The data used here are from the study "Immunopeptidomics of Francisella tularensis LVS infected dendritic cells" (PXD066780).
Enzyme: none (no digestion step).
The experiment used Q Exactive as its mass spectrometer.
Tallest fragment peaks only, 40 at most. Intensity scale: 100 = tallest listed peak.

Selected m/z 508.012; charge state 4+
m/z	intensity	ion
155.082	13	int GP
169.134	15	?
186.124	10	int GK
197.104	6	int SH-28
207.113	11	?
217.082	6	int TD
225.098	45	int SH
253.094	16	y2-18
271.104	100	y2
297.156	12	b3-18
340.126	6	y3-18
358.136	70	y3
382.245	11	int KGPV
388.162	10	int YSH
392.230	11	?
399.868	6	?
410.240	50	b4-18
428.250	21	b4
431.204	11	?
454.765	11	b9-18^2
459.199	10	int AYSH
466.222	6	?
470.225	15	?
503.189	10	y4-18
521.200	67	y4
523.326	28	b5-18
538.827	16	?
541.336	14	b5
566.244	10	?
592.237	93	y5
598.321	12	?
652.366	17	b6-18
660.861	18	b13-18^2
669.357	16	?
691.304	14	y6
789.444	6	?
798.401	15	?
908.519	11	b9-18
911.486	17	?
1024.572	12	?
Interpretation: EGKLLEAKGPVTDVAYSHD [probable]
Elemental formula: C89H141N23O31
Intensity explained: 79%
Bond coverage: 7 of 18
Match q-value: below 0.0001
From protein: WD repeat-containing protein 1 (Wdr1, O88342)
Residues: 482-500
Species: Mus musculus
Order not shown by the fragments: E1-L4, E6-D13, H18-D19